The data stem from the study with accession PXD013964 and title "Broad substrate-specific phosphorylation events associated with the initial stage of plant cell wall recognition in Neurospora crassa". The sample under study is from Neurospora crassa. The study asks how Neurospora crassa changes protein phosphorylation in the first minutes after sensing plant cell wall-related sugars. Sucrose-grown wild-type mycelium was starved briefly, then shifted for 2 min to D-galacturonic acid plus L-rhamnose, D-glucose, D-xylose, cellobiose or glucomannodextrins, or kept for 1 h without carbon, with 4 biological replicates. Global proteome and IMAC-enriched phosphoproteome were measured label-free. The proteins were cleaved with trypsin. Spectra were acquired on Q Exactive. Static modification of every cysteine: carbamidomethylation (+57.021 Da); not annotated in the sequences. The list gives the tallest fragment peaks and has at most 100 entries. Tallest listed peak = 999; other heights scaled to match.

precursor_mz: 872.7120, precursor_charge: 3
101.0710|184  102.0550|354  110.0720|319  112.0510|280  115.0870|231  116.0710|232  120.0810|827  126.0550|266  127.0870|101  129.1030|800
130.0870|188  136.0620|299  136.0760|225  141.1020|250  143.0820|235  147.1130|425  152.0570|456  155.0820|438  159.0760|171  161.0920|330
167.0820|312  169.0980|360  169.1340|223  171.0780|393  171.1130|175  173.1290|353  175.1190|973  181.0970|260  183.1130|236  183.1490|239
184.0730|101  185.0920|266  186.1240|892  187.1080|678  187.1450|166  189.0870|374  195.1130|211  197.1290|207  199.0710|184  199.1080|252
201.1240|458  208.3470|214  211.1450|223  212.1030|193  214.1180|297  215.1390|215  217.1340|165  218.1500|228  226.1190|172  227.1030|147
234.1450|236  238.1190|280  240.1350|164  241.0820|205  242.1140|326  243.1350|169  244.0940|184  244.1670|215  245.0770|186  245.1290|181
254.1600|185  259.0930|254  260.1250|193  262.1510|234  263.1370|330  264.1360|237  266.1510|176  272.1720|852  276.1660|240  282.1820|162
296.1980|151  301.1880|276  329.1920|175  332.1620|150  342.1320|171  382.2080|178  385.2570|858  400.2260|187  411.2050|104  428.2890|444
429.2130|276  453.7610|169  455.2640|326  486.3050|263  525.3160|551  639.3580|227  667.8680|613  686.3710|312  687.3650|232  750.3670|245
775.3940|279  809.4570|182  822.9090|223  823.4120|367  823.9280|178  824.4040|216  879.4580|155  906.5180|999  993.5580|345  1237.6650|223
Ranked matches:
* TSAATM(ox)S(ph)SNPGT(ph)PPFSPGLNPGVPR	very low
* TSAATM(ox)SS(ph)NPGT(ph)PPFSPGLNPGVPR	very low
* TSAAT(ph)M(ox)SSNPGT(ph)PPFSPGLNPGVPR	very low
* TSAATM(ox)S(ph)S(ph)NPGTPPFSPGLNPGVPR	very low
The doubt is over which residue is modified.
Neutral mass: 2615.114 Da
Marked peaks (top candidate):
ion	m/z
y9	906.5180
y1	175.1190
y3^2	186.1240
y2	272.1720
imm. F	120.0810
y13^2	667.8680
y5	525.3160
b2-H2O	171.0780
b2	189.0870
y10	993.5580
a2	161.0920
b3-H2O	242.1140
int PPFS	429.2130
y6	639.3580
y12	1237.6650
b3	260.1250
y2-H2O	254.1600
y8	809.4570
int PGLN	382.2080
y9^2	453.7610
int PFS	332.1620